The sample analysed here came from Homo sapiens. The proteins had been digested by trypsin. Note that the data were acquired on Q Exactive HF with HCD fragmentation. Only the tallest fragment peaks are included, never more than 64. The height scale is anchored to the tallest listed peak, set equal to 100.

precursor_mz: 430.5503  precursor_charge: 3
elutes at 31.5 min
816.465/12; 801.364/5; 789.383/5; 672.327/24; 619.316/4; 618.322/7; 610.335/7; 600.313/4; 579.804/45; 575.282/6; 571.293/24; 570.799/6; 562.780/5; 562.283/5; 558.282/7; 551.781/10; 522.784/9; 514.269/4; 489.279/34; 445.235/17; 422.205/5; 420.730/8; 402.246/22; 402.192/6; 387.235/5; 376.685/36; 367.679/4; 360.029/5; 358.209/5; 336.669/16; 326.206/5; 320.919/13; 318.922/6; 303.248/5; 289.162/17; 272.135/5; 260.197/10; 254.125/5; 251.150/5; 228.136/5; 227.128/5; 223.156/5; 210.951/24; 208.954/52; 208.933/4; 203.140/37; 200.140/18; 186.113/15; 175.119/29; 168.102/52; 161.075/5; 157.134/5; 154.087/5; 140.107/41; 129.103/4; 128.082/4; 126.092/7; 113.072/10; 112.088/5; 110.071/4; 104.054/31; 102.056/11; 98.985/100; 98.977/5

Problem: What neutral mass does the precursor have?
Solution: The value is 1288.629 Da, the product of (m/z − 1.00728) and 3.

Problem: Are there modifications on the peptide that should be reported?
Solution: No, none to report.

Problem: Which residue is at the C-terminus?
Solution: R, arginine.

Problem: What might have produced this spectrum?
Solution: MNRVGNESLNR
Probability: 99%
Could also be: none

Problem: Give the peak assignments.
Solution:
- 102.06: imm(E)
- 104.05: imm(M)
- 112.09: imm(R-NH3)
- 175.12: y(1)
- 272.14: y(2)-NH3
- 289.16: y(2)
- 336.67: b(6)++
- 402.19: b(3)
- 402.25: y(3)
- 489.28: y(4)
- 514.27: y(9)-NH3++
- 522.78: y(9)++
- 558.28: b(5)
- 570.80: y(10)-H2O++
- 571.29: y(10)-NH3++
- 579.80: y(10)++
- 600.31: y(5)-H2O
- 618.32: y(5)
- 672.33: b(6)
- 789.38: y(7)
- 801.36: b(7)

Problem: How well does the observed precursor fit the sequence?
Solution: That is an error of -1.2 ppm, since the calculated m/z is 430.5508.

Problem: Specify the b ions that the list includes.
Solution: b3, b5, b6 and b7.

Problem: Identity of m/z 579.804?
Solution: m/z 579.804 corresponds to y(10)++, i.e. the last 10 residues (NRVGNESLNR), charge 2+.

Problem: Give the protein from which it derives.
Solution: DNA-directed RNA polymerase I subunit RPA49 (POLR1E, Q9GZS1), residues 156 to 166.